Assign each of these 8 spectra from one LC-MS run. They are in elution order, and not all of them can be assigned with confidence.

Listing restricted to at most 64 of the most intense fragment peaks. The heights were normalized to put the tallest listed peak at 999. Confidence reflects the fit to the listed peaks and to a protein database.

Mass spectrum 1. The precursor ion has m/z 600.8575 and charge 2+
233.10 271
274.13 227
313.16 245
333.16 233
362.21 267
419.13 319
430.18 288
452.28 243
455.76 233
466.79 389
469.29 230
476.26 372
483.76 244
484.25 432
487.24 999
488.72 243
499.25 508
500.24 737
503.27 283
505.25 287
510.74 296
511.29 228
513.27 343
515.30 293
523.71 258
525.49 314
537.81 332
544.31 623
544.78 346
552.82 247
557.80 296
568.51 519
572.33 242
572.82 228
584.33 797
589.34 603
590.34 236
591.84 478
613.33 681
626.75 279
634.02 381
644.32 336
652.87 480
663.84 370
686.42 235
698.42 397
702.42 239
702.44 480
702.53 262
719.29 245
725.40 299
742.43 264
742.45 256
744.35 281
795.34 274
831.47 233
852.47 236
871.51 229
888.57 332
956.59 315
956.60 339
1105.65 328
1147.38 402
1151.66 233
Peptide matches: not identified
Observed mass: 1199.700 Da

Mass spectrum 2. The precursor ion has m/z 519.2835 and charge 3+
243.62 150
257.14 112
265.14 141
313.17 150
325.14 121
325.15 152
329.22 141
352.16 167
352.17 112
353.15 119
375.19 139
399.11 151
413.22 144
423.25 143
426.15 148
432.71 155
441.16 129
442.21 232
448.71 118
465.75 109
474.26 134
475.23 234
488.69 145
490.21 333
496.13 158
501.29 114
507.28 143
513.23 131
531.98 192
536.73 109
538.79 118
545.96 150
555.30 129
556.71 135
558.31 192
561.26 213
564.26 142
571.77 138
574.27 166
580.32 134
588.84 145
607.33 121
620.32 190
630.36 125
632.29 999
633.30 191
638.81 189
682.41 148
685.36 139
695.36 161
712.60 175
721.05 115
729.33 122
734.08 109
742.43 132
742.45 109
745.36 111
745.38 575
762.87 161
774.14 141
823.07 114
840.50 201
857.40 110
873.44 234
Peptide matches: no peptide assigned
Observed mass: 1554.829 Da

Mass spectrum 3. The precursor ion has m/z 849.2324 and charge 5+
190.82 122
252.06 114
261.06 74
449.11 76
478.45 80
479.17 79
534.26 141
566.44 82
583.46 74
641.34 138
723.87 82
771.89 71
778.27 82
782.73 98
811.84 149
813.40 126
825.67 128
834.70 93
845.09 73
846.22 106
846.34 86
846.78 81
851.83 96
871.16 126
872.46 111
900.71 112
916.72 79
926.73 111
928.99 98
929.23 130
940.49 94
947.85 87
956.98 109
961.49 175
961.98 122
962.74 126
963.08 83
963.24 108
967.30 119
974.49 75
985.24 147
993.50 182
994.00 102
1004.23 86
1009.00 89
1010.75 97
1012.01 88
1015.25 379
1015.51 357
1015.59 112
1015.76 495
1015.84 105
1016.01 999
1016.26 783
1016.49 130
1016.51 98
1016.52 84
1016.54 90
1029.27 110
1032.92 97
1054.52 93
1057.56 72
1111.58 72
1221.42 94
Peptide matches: no reliable match
Observed mass: 4241.126 Da

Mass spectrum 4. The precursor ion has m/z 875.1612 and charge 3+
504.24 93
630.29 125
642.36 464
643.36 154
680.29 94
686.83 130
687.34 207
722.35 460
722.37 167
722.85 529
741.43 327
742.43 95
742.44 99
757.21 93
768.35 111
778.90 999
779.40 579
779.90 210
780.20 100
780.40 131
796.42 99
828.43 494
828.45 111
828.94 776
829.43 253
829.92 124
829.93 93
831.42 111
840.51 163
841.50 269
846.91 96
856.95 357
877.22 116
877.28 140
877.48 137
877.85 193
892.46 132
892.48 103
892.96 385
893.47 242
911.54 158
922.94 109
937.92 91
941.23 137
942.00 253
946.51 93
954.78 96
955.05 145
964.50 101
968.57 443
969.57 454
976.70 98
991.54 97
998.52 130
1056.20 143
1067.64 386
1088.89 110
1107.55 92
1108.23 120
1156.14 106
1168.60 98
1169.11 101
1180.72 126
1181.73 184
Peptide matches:
  VSEVYHGRLAM(ox)LAIVGAVVPDILGK: 0.90
Intensity explained: 46% | Observed mass: 2622.462 Da
Fragment ions: {"y6": 642.36, "y7": 741.43, "y8": 840.51, "y9": 911.54, "y10": 968.57, "y11": 1067.64, "y12": 1180.72, "y19 2+": 955.05, "b11 2+": 630.29, "b12 2+": 686.83, "b13 2+": 722.85, "b14 2+": 778.90, "b15 2+": 828.94, "b16 2+": 856.95, "b17 2+": 892.96, "b18 2+": 942.00, "b19 2+": 991.54, "y6 isotope": 643.36, "y7 isotope": 742.43}

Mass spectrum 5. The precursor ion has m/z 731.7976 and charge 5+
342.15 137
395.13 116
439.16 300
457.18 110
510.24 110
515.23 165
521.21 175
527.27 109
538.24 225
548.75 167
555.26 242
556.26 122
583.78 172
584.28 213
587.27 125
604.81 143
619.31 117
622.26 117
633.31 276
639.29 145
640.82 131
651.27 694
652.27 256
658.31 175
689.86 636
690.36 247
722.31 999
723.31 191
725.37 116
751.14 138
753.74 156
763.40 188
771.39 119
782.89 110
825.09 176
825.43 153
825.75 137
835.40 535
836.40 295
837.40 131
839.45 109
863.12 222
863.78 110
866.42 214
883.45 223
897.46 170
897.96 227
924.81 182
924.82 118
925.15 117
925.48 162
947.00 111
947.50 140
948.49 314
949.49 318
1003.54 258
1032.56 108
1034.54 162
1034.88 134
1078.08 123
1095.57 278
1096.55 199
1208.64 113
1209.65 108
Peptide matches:
  GGLNNVTGGLWLTDVAHHHLALAVLFILAGHM(ox)YK: 0.90
Intensity explained: 52% | Observed mass: 3653.952 Da
Fragment ions: {"y3": 457.18, "y5": 651.27, "y6": 722.31, "y7": 835.40, "y8": 948.49, "y9": 1095.57, "y10": 1208.64, "y10 2+": 604.81, "y12 2+": 689.86, "b4": 342.15, "b6": 555.26, "b10": 883.45, "y5-H2O": 633.31, "b6-NH3": 538.24, "b7-NH3": 639.29, "b10-NH3": 866.42, "a6": 527.27, "y3-H2O or b5-NH3": 439.16, "y5 isotope": 652.27, "y6 isotope": 723.31, "y7 isotope": 836.40, "y9 isotope": 1096.55, "y10 isotope": 1209.65}

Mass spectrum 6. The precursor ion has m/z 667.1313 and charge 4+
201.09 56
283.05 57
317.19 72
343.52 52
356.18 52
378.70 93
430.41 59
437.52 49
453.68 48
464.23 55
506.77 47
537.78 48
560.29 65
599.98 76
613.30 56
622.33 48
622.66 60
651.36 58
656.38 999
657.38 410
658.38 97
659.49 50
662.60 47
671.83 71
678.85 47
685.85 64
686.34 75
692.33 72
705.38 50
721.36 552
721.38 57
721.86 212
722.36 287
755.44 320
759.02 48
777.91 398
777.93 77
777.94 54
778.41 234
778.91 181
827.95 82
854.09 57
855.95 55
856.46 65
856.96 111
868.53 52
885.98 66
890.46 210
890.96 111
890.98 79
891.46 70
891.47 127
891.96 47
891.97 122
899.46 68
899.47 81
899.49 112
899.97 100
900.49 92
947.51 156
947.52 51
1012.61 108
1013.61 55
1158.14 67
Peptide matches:
  VSEVFHARLSMLAIVGSIVPELLGK: 0.99
Intensity explained: 50% | Observed mass: 2664.496 Da
Fragment ions: {"y3": 317.19, "y4": 430.41, "y6": 656.38, "y7": 755.44, "y7 2+": 378.70, "y8": 868.53, "y10": 1012.61, "b12 2+": 685.85, "b13 2+": 721.36, "b14 2+": 777.91, "b15 2+": 827.95, "b16 2+": 855.95, "b17 2+": 899.49, "b17-H2O 2+": 890.46, "b18-NH3 2+ or b18-H2O 2+": 947.51, "y6 isotope": 657.38, "y10 isotope": 1013.61}

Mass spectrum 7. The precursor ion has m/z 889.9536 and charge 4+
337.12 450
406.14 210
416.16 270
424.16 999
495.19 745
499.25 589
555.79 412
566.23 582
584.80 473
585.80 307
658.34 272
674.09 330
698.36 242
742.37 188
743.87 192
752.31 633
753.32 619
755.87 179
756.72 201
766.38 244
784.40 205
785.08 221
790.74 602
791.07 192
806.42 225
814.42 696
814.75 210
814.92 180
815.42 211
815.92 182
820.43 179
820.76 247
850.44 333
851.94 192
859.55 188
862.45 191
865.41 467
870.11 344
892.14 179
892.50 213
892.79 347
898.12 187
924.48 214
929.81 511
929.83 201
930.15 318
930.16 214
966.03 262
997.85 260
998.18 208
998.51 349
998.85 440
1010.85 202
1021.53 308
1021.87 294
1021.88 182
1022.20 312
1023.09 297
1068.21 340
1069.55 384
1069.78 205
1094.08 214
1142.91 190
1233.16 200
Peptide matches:
  HARLAMVAFLGFATAAAKTGAGATTAFSIWAASFGN: 0.90
Intensity explained: 38% | Observed mass: 3555.785 Da
Fragment ions: {"y3": 337.12, "y4": 424.16, "y5": 495.19, "y6": 566.23, "y7": 752.31, "y8": 865.41, "y19 2+": 929.81, "b8": 850.44, "b9 2+": 499.25, "b10 2+": 555.79, "b11 2+": 584.80, "b12 2+": 658.34, "b14 2+": 743.87, "b16 2+": 814.92, "b26 3+": 820.43, "b30 3+": 998.18, "b31 3+": 1021.53, "y4-H2O": 406.14}

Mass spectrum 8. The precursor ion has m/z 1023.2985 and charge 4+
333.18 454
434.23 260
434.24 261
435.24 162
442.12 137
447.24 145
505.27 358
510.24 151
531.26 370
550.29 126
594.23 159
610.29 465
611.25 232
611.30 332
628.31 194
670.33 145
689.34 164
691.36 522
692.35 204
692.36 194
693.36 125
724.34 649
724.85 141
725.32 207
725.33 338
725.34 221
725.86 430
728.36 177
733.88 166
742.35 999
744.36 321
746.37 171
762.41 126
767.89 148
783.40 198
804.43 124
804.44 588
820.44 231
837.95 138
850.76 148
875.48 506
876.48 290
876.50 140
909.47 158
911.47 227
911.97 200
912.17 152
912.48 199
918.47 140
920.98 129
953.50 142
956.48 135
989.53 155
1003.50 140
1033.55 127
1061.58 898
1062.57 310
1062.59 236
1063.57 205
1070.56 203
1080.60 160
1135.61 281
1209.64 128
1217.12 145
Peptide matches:
  LNGEGTGLPLGINDPILFWVM(ox)LTVFTTIWALWATSVK: 0.90
Intensity explained: 44% | Observed mass: 4089.165 Da
Fragment ions: {"y3": 333.18, "y4": 434.24, "y5": 505.27, "y6": 691.36, "y7": 804.44, "y8": 875.48, "y9": 1061.58, "y9 2+": 531.26, "y13 2+": 762.41, "y19 2+": 1135.61, "b8": 742.35, "b18 2+": 911.47, "b8-H2O": 724.34, "y6 isotope": 692.35, "y8 isotope": 876.48, "y9 isotope": 1062.57}

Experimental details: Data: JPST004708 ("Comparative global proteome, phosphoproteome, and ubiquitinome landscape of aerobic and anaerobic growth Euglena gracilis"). The sample was prepared from Euglena gracilis. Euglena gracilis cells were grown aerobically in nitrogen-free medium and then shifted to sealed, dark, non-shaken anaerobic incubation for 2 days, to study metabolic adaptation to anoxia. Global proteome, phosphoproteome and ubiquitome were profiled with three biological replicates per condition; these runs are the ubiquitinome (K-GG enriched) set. Guanidine lysis, reduction/alkylation, methanol/chloroform precipitation, Trypsin/Lys-C digestion; K-epsilon-GG peptide immunoaffinity enrichment; nanoElute 2 LC with timsTOF HT, 60 min DDA, FragPipe search. Enzyme: trypsin. Low-resolution MS/MS; allow 0.5 m/z on fragment masses.